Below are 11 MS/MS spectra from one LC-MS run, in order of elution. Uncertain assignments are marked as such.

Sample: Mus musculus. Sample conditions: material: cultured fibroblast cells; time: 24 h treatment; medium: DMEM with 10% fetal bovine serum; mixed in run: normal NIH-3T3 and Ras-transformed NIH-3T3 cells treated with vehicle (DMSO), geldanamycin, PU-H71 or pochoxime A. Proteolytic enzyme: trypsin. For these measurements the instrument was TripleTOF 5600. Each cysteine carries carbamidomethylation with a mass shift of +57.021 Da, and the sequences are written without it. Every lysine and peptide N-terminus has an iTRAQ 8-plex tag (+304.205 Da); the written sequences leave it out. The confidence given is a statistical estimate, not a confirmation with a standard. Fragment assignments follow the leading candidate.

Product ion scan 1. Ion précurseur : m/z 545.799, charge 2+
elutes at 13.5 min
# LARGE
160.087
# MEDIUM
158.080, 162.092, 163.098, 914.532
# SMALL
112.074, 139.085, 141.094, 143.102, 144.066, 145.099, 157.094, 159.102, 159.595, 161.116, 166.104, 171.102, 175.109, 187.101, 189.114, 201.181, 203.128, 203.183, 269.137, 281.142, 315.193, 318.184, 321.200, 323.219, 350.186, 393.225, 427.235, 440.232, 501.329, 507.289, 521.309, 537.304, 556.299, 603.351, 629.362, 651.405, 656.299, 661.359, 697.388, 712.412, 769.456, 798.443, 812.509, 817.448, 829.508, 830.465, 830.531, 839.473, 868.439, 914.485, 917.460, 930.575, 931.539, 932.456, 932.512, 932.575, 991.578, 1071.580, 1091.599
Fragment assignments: no ion series assigned
Best match: no reliable match

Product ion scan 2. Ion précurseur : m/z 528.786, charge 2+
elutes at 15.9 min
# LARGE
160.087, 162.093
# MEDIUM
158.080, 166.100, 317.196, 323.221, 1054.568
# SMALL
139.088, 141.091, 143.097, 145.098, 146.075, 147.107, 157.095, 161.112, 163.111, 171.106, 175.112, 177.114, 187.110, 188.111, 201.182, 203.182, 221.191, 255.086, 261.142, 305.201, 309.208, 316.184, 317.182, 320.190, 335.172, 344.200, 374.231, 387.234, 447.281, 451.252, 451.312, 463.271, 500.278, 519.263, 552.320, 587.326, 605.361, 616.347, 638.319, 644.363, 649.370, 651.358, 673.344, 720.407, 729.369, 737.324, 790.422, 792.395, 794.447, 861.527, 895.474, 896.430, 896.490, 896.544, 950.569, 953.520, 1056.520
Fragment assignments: no ion series assigned
Best match: none found

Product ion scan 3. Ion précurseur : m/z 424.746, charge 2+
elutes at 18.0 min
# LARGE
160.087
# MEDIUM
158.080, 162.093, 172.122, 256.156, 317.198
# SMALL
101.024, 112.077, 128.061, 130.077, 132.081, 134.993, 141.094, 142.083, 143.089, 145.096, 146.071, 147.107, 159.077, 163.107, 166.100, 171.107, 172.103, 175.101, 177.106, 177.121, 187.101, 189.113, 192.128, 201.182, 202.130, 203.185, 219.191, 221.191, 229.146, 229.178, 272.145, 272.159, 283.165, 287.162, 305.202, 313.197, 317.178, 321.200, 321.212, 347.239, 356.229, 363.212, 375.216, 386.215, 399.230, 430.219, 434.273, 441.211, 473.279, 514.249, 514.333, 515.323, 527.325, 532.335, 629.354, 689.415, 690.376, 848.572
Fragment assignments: no ion series assigned
Best match: no reliable match

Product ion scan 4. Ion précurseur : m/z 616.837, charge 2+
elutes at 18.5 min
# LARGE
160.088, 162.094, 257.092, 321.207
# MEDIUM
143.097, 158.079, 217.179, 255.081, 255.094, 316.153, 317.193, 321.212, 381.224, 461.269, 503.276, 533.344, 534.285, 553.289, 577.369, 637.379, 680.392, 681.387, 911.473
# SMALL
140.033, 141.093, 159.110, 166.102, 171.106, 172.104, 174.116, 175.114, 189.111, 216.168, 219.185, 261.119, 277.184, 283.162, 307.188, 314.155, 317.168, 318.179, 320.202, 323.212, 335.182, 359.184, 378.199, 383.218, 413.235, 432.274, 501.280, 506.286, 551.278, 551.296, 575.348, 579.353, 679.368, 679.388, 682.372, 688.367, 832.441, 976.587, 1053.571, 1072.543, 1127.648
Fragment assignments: no ion series assigned
Best match: none found

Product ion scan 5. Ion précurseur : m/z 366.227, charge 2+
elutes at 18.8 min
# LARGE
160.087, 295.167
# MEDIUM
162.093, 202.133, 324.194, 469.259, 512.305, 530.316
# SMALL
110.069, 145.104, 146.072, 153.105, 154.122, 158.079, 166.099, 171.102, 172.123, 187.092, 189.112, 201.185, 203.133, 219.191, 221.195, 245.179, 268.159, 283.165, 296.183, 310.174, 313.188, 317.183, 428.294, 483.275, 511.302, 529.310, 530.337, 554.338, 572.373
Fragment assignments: no ion series assigned
Best match: not identified

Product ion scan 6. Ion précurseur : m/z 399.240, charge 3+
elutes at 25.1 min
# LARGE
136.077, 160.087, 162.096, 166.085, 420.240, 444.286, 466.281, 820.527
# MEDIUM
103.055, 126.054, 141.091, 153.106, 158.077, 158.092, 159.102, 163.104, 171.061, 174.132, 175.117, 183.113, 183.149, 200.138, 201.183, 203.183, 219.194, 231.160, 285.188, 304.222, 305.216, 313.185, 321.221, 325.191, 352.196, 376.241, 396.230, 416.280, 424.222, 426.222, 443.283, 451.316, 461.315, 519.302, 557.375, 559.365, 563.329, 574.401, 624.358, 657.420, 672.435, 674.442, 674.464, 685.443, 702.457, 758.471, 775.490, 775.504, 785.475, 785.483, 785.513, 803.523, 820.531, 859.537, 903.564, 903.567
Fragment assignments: no ion series assigned
Best match: unknown

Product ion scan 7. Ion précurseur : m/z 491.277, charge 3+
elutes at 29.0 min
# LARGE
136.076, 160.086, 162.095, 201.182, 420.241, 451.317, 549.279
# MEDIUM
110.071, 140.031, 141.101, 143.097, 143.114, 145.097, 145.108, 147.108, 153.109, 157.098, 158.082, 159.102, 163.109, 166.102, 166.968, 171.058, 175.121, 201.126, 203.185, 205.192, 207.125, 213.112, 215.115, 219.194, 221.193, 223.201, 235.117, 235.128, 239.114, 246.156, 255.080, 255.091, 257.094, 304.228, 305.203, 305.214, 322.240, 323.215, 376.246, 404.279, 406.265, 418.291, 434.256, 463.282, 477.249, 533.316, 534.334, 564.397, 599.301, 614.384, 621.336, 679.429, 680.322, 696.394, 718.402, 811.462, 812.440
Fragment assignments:
* 451.317 = y1
* 549.279 = b2
* 434.256 = b1
* 680.322 = b3
* 305.214 = whole tag
* 679.429 = y3
* 406.265 = a1
* 564.397 = y2
Best match: EDMIDIK, 85%

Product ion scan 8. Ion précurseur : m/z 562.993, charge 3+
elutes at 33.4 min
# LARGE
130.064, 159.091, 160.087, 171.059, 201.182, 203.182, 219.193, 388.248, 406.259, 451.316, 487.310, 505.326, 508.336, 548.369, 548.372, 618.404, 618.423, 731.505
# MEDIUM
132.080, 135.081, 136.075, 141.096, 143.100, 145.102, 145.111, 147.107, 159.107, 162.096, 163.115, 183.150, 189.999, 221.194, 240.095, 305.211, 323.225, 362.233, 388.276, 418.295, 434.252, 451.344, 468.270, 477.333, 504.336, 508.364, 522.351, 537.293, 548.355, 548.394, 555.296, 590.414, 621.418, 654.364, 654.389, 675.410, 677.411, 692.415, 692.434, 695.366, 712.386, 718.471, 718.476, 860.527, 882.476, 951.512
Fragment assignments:
* 451.316 = y1
* 508.336 = y2
* 305.211 = whole tag
* 621.418 = y3
* 718.476 = y4
* 136.075 = immonium Y
* 882.476 = b5
* 468.270 = b1
* 654.364 = b3
* 555.296 = b2
* 951.512 = b6-H2O
* 537.293 = b2-H2O
Best match: YSVLDSPLGK, 90%

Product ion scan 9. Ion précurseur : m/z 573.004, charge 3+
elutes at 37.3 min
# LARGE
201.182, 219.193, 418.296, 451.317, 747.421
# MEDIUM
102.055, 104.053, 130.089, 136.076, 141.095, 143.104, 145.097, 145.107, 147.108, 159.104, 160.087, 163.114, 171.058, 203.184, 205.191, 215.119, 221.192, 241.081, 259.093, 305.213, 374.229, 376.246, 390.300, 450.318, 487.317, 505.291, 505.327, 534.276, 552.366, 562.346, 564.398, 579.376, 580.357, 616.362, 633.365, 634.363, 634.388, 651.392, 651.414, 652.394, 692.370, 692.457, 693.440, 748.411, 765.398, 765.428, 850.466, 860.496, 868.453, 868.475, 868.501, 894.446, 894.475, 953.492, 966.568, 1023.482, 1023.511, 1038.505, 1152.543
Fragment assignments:
* 451.317 = y1
* 634.363 = y3-NH3
* 305.213 = whole tag
* 868.475 = b5
* 505.327 = b2
* 634.388 = b3-H2O
* 487.317 = b2-H2O
* 562.346 = y2-H2O
* 652.394 = b3
* 102.055 = immonium E
* 580.357 = y2
* 850.466 = b5-H2O
* 651.392 = y3
Best match: SLFTDVVAEK, 85%

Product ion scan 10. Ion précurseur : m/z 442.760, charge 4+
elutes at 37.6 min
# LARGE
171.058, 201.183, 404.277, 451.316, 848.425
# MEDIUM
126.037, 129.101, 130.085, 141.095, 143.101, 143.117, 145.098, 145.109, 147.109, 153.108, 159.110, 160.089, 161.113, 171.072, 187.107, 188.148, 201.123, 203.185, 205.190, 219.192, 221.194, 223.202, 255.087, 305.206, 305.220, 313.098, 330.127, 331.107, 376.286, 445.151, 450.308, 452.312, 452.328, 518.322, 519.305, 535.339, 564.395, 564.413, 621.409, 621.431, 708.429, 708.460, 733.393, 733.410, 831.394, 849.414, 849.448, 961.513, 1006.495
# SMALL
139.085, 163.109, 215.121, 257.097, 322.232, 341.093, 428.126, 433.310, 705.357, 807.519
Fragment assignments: no ion series assigned
Best match: none found

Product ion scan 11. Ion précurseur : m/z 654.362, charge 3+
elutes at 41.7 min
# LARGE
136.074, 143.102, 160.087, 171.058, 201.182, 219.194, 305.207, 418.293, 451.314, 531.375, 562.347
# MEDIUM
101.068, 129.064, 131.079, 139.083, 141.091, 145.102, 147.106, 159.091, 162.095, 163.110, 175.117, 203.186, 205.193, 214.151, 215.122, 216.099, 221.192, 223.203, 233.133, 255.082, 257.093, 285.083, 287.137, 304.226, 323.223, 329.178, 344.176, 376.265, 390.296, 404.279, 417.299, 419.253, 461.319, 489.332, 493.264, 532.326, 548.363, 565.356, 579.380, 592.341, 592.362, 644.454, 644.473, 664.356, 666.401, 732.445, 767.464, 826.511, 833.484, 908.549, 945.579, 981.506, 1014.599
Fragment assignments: no ion series assigned
Best match: not identified